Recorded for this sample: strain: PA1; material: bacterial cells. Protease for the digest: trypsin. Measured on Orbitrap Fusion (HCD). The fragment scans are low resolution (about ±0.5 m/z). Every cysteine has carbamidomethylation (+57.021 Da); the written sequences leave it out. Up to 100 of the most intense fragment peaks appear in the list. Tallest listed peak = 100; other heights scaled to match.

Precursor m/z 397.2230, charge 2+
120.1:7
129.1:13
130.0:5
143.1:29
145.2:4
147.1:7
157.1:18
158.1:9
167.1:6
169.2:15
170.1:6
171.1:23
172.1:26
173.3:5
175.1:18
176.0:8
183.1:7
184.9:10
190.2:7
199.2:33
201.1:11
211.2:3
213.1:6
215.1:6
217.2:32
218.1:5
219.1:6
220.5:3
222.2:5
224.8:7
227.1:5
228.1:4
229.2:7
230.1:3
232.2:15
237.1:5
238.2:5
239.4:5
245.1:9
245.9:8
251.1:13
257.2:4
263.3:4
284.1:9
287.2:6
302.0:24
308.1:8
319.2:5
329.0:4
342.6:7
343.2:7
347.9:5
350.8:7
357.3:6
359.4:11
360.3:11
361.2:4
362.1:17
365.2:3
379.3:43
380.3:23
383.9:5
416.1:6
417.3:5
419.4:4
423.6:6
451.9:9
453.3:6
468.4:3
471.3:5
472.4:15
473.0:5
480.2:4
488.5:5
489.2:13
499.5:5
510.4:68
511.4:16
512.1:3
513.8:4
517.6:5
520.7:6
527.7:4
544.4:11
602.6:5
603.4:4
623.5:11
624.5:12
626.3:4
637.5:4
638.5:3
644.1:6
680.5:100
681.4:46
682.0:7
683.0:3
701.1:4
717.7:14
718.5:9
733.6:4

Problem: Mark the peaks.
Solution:
175.1	y1+ +R
232.2	y2+ +G
379.3	y3+ +F
510.4	y4+ +M
623.5	y5+ +L
680.5	y6+ +G
171.1	b2+ +IG
284.1	b3+ +L
544.4	b5-H2O+
143.1	a2+
511.4	y4+ isotope
681.4	y6+ isotope

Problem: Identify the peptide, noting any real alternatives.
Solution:
1. IGLMFGR (confidence 99%)

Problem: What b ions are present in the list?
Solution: b2 and b3.

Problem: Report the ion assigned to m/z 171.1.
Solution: m/z 171.1 is b2+: the first 2 residues (IG), charge 1+.

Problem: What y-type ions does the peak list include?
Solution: y1, y2, y3, y4, y5 and y6.

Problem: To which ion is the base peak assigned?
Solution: You are looking at y6+ at m/z 680.5, which corresponds to the last 6 residues (GLMFGR), charge 1+.